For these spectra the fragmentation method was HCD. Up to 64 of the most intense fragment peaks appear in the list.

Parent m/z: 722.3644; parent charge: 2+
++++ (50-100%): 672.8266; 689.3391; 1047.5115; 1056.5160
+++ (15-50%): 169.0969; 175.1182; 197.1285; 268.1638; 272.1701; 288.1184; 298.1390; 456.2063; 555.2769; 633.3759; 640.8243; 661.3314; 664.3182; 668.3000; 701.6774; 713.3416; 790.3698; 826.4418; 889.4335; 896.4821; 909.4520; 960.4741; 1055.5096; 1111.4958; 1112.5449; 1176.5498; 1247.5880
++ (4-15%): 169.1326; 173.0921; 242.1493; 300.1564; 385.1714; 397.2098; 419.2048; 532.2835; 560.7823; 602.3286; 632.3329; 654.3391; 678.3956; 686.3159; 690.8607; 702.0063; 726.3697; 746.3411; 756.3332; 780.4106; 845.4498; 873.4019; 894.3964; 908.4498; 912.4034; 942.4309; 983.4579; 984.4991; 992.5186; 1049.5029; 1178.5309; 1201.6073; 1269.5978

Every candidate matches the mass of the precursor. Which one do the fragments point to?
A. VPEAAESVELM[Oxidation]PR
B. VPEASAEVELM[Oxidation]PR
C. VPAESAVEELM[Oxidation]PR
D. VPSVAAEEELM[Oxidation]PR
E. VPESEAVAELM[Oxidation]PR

Candidate C. In terms of matched b and y ions, the counts are 11 for A, 14 for B, 18 for C, 11 for D and 9 for E.

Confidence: 99%
Explained peaks: 672.8266 (y12²⁺), 1047.5115 (y9), 790.3698 (y6), 889.4335 (y7), 1247.5880 (y11), 175.1182 (y1), 298.1390 (internal PAE), 1176.5498 (y10), 197.1285 (b2), 288.1184 (internal AES), 555.2769 (b6), 960.4741 (y8), 272.1701 (y2), 661.3314 (y5), 456.2063 (internal PAESA), 169.0969 (internal PA), 713.3416 (precursor-H2O²⁺), 268.1638 (b3), 896.4821 (y8-CH4SO), 640.8243 (y12-CH4SO²⁺), 664.3182 (y12-NH3²⁺), 169.1326 (a2), 397.2098 (b4), 532.2835 (y4), 726.3697 (y6-CH4SO), 419.2048 (y3), 300.1564 (internal AVE), 385.1714 (internal PAES), 654.3391 (b7), 1269.5978 (b12)